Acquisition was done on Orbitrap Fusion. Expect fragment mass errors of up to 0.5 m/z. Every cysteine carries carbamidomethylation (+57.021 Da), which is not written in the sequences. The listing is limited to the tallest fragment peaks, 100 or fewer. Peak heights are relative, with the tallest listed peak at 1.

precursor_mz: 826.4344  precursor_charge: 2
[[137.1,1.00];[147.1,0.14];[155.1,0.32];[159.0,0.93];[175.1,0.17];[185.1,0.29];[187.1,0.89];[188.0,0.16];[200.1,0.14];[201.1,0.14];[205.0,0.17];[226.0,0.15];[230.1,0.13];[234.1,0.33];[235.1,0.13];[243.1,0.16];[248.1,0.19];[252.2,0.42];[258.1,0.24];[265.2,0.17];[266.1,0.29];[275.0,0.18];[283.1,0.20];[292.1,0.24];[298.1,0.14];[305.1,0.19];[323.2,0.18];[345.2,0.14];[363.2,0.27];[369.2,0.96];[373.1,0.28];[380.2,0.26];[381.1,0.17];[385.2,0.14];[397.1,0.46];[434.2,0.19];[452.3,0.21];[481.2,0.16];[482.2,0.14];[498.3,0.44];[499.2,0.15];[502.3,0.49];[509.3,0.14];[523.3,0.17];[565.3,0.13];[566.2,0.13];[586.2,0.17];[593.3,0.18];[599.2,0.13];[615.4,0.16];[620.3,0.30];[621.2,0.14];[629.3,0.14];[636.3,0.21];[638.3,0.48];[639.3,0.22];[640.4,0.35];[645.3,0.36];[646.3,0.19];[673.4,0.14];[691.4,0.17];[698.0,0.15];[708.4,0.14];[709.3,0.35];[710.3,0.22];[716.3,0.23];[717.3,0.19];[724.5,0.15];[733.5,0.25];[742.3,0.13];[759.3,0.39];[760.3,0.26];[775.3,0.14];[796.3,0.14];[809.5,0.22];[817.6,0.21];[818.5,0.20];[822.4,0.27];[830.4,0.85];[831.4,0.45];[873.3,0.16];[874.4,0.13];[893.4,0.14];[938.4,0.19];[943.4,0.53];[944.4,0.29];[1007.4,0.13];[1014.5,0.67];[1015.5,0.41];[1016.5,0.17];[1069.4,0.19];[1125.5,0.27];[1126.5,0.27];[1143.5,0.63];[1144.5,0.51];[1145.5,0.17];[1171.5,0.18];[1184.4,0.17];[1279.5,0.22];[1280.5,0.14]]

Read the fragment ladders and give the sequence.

The neutral mass is 1650.854 Da for the 2+ precursor at m/z 826.4344.

From the C-terminus, the y series, with water plus one proton (19.018) as its origin:
y 155.1: +136.1 = a stretch of undetermined residues
y 283.1: +128.0 = K/Q
y 397.1: +114.0 = N
y 498.3: +101.2 = T
y 645.3: +147.0 = F
y 759.3: +114.0 = N
y 830.4: +71.1 = A
y 943.4: +113.0 = L/I
y 1014.5: +71.1 = A
y 1143.5: +129.0 = E
Last y -> MH+ (whole peptide): 508.4 = a stretch of undetermined residues

In the b series, reading runs from the N-terminus and begins at a proton (1.007):
b 187.1: +186.1 = a gap consistent with W, or A + D, or E + G, or S + V
b 258.1: +71.0 = A
b 373.1: +115.0 = D
b 509.3: +136.2 = a stretch of undetermined residues
b 638.3: +129.0 = E
b 709.3: +71.0 = A
b 822.4: +113.1 = L/I
b 893.4: +71.0 = A
b 1007.4: +114.0 = N

These singly charged ions give only part of the sequence: (186.1 Da)AD(136.2 Da)EALANFTN(K/Q)(136.1 Da). L stands for leucine or isoleucine, which have the same mass.

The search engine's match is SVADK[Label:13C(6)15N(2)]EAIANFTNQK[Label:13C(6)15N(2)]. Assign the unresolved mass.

SV weighs 186.100, for the gap of 186.1.
K[Label:13C(6)15N(2)] weighs 136.109, for the gap of 136.2.
K[Label:13C(6)15N(2)] weighs 136.109, for the gap of 136.1.
The whole peptide comes to 1650.855 Da, against 1650.854 measured.

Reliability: 99%
Labelled peaks: 137.1 [y1-18]; 159.0 [a2]; 187.1 [b2]; 830.4 [y7]; 1014.5 [y9]; 1143.5 [y10]; 943.4 [y8]; 1144.5 [y10 isotope]; 638.3 [b6]; 397.1 [y3]; 831.4 [y7 isotope]; 498.3 [y4]; 1015.5 [y9 isotope]; 759.3 [y6]; 645.3 [y5]; 709.3 [b7]; 640.4 [y11^2]; 155.1 [y1]; 620.3 [b6-18]; 266.1 [y2-17]; 944.4 [y8 isotope]; 373.1 [b4]; 822.4 [b8]; 1126.5 [y10-17 or a11]; 1125.5 [y10-18]; 380.2 [y3-17]; 733.5 [y13^2]; 258.1 [b3]; 639.3 [b6 isotope]; 817.6 [p-18^2]; 283.1 [y2]; 646.3 [y5 isotope]; 691.4 [b7-18]; 481.2 [a5 or y4-17]; 698.0 [y12^2]; 499.2 [y4 isotope]; 893.4 [b9]; 345.2 [a4]; 509.3 [b5]; 742.3 [y6-17]; 230.1 [a3]; 1007.4 [b10]